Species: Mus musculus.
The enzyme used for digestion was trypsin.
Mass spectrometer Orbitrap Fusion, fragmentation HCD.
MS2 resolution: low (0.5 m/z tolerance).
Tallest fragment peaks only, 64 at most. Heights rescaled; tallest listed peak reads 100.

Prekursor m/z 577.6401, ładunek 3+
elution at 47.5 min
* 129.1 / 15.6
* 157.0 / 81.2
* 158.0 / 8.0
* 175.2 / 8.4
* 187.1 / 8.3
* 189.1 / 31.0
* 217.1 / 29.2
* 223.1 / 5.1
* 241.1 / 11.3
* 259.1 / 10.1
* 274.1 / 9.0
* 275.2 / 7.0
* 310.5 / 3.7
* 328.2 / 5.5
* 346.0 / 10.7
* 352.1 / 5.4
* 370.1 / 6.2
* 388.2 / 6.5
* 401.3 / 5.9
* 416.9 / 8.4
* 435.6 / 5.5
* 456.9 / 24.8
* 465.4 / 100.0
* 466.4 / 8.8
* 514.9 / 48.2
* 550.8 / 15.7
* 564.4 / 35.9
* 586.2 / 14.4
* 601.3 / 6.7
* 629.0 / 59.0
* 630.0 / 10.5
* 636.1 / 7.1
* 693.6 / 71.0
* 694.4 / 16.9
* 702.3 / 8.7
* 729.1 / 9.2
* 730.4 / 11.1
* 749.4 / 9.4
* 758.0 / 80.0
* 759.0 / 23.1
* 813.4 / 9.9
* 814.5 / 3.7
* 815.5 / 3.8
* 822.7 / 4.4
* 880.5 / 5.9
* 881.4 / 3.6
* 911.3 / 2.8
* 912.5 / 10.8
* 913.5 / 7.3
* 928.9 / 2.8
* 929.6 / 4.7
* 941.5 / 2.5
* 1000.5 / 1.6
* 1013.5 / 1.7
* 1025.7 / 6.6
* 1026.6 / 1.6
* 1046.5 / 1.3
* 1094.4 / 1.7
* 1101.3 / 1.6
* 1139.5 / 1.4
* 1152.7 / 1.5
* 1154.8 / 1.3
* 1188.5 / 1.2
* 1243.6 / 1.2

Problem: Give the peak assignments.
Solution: 175.2 y1, 416.9 y7++, 929.6 y8, 465.4 y8++, 514.9 y9++, 564.4 y10++, 629.0 y11++, 693.6 y12++, 758.0 y13++, 822.7 y14++, 217.1 b2, 346.0 b3, 730.4 b13++, 157.0 y1-H2O, 815.5 y7-NH3, 912.5 y8-NH3, 813.4 y14-H2O++, 328.2 b3-H2O, 586.2 b5-H2O, 189.1 a2, 913.5 y8-NH3 iso1

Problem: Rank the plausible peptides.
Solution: SEEEEVVPPRPPLPR
Estimated confidence: secure, 99%